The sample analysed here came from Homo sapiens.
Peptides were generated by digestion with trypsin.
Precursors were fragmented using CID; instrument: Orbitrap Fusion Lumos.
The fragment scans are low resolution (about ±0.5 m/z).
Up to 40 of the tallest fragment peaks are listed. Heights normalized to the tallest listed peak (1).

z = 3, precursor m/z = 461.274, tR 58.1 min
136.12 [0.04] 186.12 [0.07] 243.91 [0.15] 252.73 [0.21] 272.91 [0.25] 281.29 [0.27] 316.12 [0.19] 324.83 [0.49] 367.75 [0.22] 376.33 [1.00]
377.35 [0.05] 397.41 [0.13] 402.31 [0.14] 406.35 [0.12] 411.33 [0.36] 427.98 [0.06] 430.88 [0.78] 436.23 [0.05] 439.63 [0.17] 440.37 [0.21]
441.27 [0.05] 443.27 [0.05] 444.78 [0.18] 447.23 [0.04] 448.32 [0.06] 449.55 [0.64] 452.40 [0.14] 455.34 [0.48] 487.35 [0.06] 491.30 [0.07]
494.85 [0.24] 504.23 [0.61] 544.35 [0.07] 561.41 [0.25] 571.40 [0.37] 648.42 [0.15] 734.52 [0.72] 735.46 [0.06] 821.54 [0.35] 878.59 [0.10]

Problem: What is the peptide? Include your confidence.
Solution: (+229.16)-VEIYSGQK(+229.16)
Probability correct: 99%
Close rivals: none

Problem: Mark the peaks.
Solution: 376.33 = y1 +K(+229.16) | 252.73 = y2++ +Q | 561.41 = y3 +G | 281.29 = y3++ | 648.42 = y4 +S | 324.83 = y4++ | 406.35 = y5++ +Y | 571.40 = b3 +(+229.16)-VEI | 734.52 = b4 +Y | 367.75 = b4++ | 821.54 = b5 +S | 411.33 = b5++ | 878.59 = b6 +G | 439.63 = b6++ | 487.35 = y2-NH3 | 544.35 = y3-NH3 | 397.41 = y5-H2O++ | 402.31 = b5-H2O++ | 430.88 = b6-H2O++ | 494.85 = b7-H2O++ | 504.23 = b7++ or y2 | 455.34 = p-H2O+++ | 136.12 = imm(Y) | 377.35 = y1 isotope | 735.46 = b4 isotope